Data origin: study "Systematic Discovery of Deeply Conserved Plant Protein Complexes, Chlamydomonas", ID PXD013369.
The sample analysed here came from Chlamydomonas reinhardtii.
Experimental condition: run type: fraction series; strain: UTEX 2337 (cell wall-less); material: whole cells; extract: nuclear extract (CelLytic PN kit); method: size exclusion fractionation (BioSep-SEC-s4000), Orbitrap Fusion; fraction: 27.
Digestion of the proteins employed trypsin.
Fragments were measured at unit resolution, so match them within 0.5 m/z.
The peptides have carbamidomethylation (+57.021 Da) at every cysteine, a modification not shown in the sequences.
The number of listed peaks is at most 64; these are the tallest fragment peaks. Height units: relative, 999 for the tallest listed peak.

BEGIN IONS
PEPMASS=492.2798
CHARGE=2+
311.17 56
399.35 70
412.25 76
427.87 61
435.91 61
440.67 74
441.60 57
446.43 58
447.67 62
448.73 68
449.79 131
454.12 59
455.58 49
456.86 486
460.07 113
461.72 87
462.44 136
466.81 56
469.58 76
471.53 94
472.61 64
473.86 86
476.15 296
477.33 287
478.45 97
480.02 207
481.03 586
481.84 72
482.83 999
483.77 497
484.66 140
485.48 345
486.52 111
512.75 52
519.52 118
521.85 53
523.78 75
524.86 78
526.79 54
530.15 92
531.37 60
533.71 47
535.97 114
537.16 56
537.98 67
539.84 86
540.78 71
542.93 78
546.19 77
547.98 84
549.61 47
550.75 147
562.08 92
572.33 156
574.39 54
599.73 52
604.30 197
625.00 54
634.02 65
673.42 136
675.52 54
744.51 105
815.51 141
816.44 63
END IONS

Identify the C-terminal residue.
K, that is, lysine.

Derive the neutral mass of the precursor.
The m/z less the proton mass (1.00728), all multiplied by 2, is 982.545 Da.

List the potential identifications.
APAATPQVTK [99%]

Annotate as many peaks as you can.
b4 311.17, b5 412.25, y9^2 456.86, parent-H2O^2 482.83, y5 572.33, y6 673.42, y7 744.51, y8 815.51, y8 isotope 816.44

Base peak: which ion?
That's parent-H2O^2 at m/z 482.83, in other words the whole peptide after loss of water.

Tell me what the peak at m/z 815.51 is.
m/z 815.51 is assigned as y8, that is, the last 8 residues (AATPQVTK), charge 1+.

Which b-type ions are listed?
b4 and b5.